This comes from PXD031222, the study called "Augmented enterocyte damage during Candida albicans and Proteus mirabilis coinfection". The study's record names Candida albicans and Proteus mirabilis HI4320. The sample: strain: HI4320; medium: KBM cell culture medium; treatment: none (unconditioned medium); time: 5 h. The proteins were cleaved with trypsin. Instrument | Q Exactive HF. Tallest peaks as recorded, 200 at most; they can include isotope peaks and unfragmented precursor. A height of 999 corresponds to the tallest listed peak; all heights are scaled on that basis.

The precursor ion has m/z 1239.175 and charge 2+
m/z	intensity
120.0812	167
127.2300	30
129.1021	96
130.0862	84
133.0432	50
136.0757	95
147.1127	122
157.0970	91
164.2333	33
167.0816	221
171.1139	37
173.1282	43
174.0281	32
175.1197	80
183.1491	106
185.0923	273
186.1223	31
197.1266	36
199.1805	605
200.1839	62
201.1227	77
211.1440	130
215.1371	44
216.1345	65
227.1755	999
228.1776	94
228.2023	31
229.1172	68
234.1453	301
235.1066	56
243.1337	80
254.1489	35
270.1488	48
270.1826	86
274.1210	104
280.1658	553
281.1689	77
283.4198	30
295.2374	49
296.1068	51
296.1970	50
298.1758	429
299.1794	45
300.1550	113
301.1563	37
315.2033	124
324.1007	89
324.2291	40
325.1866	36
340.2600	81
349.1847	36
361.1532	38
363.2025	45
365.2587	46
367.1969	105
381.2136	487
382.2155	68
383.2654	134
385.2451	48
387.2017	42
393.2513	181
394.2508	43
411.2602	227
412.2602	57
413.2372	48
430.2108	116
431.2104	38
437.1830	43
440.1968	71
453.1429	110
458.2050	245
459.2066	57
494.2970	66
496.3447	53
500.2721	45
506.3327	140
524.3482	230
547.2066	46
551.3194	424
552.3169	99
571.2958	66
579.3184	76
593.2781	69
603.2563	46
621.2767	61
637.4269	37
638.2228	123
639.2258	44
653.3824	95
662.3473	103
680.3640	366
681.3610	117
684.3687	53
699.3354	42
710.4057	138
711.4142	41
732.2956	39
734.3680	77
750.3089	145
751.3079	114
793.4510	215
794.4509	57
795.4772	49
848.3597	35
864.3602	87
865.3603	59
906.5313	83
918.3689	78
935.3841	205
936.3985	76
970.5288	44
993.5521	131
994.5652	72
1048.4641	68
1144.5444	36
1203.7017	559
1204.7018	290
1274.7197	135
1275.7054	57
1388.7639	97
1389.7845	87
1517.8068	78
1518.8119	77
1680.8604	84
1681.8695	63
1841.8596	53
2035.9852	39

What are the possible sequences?
ILLPSLC[Carbamidomethyl]YENAPLSLIEGIFSK
Probability correct: 99%

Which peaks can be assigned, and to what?
147.1127 = y1+, 234.1453 = y2+, 381.2136 = y3+, 494.2970 = y4+, 551.3194 = y5+, 680.3640 = y6+, 793.4510 = y7+, 906.5313 = y8+, 993.5521 = y9+, 1203.7017 = y11+, 1274.7197 = y12+, 1388.7639 = y13+, 1517.8068 = y14+, 1680.8604 = y15+, 227.1755 = b2+, 340.2600 = b3+, 524.3482 = b5+, 637.4269 = b6+, 129.1021 = y1-H2O+, 130.0862 = y1-NH3+, 216.1345 = y2-H2O+, 363.2025 = y3-H2O+, 662.3473 = y6-H2O+, 506.3327 = b5-H2O+, 199.1805 = a2+, 157.0970 = internal PS-CO, 167.0816 = internal PS-H2O, 171.1139 = internal GI, 173.1282 = internal SL-CO, 183.1491 = internal LP-CO, 185.0923 = internal PS, 201.1227 = internal SL, 211.1440 = internal LP, 215.1371 = internal IE-CO, 235.1066 = internal FS, 243.1337 = internal IE, 274.1210 = internal LC[Carbamidomethyl], 280.1658 = internal LPS-H2O, 296.1068 = internal C[Carbamidomethyl]Y-CO, 298.1758 = internal LPS, 300.1550 = internal IEG, 324.1007 = internal C[Carbamidomethyl]Y, 324.2291 = internal LLP, 361.1532 = internal SLC[Carbamidomethyl], 411.2602 = internal LLPS, 413.2372 = internal LIEG, 437.1830 = internal LC[Carbamidomethyl]Y, 453.1429 = internal C[Carbamidomethyl]YE, 458.2050 = internal PSLC[Carbamidomethyl], 750.3089 = internal PSLC[Carbamidomethyl]YE, 120.0812 = imm F, 133.0432 = imm C(cam), 136.0757 = imm Y, 200.1839 = a2+ isotope, 228.1776 = b2+ isotope, 281.1689 = internal LPS-H2O isotope, 299.1794 = internal LPS isotope, 301.1563 = internal IEG isotope, 382.2155 = y3+ isotope, 412.2602 = internal LLPS isotope, 459.2066 = internal PSLC[Carbamidomethyl] isotope, 681.3610 = y6+ isotope, 751.3079 = internal PSLC[Carbamidomethyl]YE isotope, 794.4509 = y7+ isotope, 1204.7018 = y11+ isotope, 1518.8119 = y14+ isotope, 1681.8695 = y15+ isotope

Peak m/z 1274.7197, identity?
The identity of the m/z 1274.7197 peak is y12+: the last 12 residues (APLSLIEGIFSK), charge 1+.

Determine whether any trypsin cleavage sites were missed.
Missed cleavages: none.